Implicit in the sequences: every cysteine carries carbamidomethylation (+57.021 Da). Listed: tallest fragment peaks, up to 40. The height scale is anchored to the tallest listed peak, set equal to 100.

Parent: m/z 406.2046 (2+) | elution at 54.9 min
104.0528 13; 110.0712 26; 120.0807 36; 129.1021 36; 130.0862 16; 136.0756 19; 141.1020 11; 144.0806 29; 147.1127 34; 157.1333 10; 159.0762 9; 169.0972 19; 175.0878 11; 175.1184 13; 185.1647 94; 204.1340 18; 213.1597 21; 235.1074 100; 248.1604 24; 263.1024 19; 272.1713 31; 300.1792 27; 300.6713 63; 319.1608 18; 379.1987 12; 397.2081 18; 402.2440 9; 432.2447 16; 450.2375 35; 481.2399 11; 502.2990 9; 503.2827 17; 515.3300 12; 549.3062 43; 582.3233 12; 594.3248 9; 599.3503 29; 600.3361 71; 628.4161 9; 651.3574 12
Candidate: DFVAMTK (99%)
Elemental formula: C36H58N8O11S
Precursor mass error: +0.1 ppm
Explained intensity: 36%
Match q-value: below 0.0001
Measured neutral mass: 810.395 Da
Stretches of unproven order: D1-F2
Matched peaks:
m/z 104.0528: immonium M
m/z 120.0807: immonium F
m/z 129.1021: y1-18
m/z 130.0862: y1-17
m/z 147.1127: y1
m/z 235.1074: a2
m/z 248.1604: y2
m/z 263.1024: b2
m/z 379.1987: y3
m/z 450.2375: y4
m/z 549.3062: y5

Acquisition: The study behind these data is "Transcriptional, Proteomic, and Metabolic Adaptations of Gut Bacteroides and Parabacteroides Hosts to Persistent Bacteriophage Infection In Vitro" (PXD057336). The digest was prepared with trypsin. Spectra were recorded on Orbitrap Exploris 480 using HCD fragmentation.